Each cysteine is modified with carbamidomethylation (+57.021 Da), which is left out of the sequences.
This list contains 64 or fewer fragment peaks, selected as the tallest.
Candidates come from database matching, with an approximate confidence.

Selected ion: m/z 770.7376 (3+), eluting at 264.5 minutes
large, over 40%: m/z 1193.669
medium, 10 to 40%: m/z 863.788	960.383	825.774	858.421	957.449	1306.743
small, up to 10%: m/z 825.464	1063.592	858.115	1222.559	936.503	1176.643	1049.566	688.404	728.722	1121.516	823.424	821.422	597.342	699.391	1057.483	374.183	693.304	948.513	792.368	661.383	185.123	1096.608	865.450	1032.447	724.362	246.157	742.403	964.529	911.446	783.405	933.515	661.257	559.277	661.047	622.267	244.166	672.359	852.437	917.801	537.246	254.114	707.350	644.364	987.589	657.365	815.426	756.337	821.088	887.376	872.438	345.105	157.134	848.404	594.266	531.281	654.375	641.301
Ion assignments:
246.157: y2 +AR
688.404: y6
825.464: y7 +H
1096.608: y10 +SAL
1193.669: y11 +P
597.342: y11^2
1306.743: y12 +L
1176.643: y11-NH3
254.114: b3-H2O
559.277: int. PSSSSL
Putative peptide: SSPSSPSSSSLLPSALHTLLDAR
Confidence: fairly confident, 90%
Modifications: none
Precursor error: +2.0 ppm
Matched intensity: 34%
Protein: mannosyl-oligosaccharide glucosidase (BN1205_089790, V4ZGP4)
Taxon: Toxoplasma gondii
Stretches of unproven order: S1-L11, S14-L16, T18-D21, A22-R23

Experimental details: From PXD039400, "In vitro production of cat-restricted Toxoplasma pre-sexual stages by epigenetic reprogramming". Organisms in this study: Homo sapiens and Toxoplasma gondii RH. The sample: strain: RH AP2XII-1 mAID / AP2XI-2 mAID; material: infected human foreskin fibroblast cells; genotype: AP2XII-1 and AP2XI-2 conditional double knockdown (auxin-inducible degron); treatment: indole-3-acetic acid (AP2 depletion); time: 48 h; medium: DMEM with 10% fetal bovine serum. Protease: trypsin. Instrument of acquisition: Q Exactive HF.